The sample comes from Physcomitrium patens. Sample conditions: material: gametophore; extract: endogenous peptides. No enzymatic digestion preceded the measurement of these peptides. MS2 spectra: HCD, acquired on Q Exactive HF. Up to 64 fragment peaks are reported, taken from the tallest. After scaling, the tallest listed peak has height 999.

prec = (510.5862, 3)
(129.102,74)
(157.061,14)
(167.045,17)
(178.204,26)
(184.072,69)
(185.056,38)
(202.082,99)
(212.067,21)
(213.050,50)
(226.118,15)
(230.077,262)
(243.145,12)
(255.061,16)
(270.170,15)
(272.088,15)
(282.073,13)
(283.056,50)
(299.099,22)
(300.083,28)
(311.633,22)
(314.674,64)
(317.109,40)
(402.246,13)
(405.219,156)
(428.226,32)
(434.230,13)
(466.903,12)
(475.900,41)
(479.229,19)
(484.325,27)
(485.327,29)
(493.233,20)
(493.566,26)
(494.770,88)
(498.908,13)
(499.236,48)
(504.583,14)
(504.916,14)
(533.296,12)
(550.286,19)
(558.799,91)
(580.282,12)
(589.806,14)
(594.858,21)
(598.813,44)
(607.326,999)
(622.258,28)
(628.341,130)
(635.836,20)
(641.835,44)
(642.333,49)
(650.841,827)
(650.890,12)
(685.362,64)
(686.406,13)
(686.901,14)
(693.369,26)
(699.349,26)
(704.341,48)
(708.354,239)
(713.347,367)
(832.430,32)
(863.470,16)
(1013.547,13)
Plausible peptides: {"NDSPQRFGPERGLG": 0.99}
PTMs: none; Monoisotopic mass: 1528.7383 Da; Bonds covered: 9 of 13; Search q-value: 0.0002; Protein: Uncharacterized protein (LOC112290548, A9RZH1); Observed mass: 1528.737 Da; Residues whose order the peaks leave open: P9-E10, R11-G14
Interpreted peaks:
(129.102,74) <?>
(157.061,14) <?>
(167.045,17) <?>
(178.204,26) <?>
(184.072,69) <?>
(185.056,38) <?>
(202.082,99) <a2+>
(212.067,21) <b2-H2O+>
(213.050,50) <b2-NH3+>
(226.118,15) <PQ internal>
(230.077,262) <b2+>
(243.145,12) <?>
(255.061,16) <?>
(270.170,15) <?>
(272.088,15) <?>
(282.073,13) <?>
(283.056,50) <?>
(299.099,22) <b3-H2O+>
(300.083,28) <b3-NH3+>
(311.633,22) <?>
(314.674,64) <y6++>
(317.109,40) <b3+>
(402.246,13) <y4+>
(405.219,156) <y11+++>
(428.226,32) <?>
(434.230,13) <y12+++>
(466.903,12) <?>
(475.900,41) <?>
(479.229,19) <?>
(484.325,27) <?>
(485.327,29) <?>
(493.233,20) <?>
(493.566,26) <?>
(494.770,88) <y9++>
(498.908,13) <?>
(499.236,48) <?>
(504.583,14) <parent-H2O+++>
(504.916,14) <parent-NH3+++>
(533.296,12) <?>
(550.286,19) <y10-NH3++>
(558.799,91) <y10++>
(580.282,12) <?>
(589.806,14) <?>
(594.858,21) <?>
(598.813,44) <y11-NH3++>
(607.326,999) <y11++>
(622.258,28) <?>
(628.341,130) <y6+>
(635.836,20) <?>
(641.835,44) <y12-H2O++>
(642.333,49) <y12-NH3++>
(650.841,827) <y12++>
(650.890,12) <?>
(685.362,64) <y7+>
(686.406,13) <?>
(686.901,14) <?>
(693.369,26) <?>
(699.349,26) <y13-H2O++>
(704.341,48) <?>
(708.354,239) <y13++>
(713.347,367) <?>
(832.430,32) <y8+>
(863.470,16) <?>
(1013.547,13) <?>